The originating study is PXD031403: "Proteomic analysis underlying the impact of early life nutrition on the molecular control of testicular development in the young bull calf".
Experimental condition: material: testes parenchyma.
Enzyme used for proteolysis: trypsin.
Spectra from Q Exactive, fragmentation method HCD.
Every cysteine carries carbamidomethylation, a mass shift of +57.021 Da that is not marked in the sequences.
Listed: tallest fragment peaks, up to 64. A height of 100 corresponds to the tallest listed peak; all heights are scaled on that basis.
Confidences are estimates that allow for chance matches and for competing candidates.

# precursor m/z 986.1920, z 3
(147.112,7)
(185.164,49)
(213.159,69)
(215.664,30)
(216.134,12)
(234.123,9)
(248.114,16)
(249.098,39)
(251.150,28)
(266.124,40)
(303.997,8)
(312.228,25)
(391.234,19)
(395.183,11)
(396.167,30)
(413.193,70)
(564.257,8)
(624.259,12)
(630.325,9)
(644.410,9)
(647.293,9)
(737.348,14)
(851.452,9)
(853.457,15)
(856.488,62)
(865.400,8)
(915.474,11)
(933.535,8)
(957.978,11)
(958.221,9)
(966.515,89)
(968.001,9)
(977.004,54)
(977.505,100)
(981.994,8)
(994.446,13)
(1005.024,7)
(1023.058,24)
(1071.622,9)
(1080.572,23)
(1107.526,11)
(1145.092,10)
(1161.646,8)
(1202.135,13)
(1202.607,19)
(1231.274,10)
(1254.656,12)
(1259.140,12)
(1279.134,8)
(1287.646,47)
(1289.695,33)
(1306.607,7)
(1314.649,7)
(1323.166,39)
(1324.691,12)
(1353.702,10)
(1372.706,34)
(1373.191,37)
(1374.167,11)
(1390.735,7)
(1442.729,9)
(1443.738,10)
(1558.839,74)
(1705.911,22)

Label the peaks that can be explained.
y1+ = 147.112, y3+ = 391.234, y8+ = 933.535, y10+ = 1161.646, y17++ = 966.515, y18++ = 1023.058, y19++ = 1080.572, y20++ = 1145.092, y22++ = 1259.140, y23++ = 1287.646, y24++ = 1323.166, y25++ = 1372.706, y25+++ = 915.474, b2+ = 213.159, b3+ = 312.228, y11-NH3++ = 630.325, y23-NH3++ = 1279.134, y24-NH3++ = 1314.649, a2+ = 185.164

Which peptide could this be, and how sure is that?
#1 IVVAGNNEDIPFSRPADLDLIQSTPFK: 90%